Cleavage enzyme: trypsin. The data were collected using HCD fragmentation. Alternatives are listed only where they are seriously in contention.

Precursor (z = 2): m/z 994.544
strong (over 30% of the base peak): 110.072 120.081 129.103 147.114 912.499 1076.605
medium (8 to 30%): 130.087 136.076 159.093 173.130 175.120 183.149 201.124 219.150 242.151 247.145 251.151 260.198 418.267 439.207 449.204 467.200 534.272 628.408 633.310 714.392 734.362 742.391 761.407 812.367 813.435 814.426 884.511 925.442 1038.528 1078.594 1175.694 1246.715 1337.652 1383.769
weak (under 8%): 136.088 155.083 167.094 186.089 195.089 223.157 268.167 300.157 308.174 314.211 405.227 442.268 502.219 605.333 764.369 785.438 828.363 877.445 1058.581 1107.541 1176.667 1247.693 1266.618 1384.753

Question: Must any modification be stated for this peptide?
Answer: No, none to report.

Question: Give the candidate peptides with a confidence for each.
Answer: SLLQYHAVPSYTPIGTLK [0.99]

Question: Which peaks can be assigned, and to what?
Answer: immonium H 110.07; y1-H2O 129.10; y1-NH3 130.09; immonium Y 136.08; y1 147.11; a2 173.13; b2 201.12; int(LQ) 242.15; y2 260.20; int(AVP) 268.17; int(HAV) 308.17; b3 314.21; int(HAVP) 405.23; y4 418.27; b4 442.27; int(PSYT) 449.20; b5 605.33; y6 628.41; a6 714.39; b6 742.39; a7 785.44; b7 813.44; b15++ 814.43; b8 912.50; y10 1076.61; y12 1246.72; y13 1383.77

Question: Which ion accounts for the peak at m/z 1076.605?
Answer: mz=1076.605; ion=y10; description=the last 10 residues (PSYTPIGTLK), charge 1+

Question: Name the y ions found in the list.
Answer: y1, y2, y4, y6, y10, y12 and y13.

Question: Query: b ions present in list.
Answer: b2, b3, b4, b5, b6, b7, b8 and b15.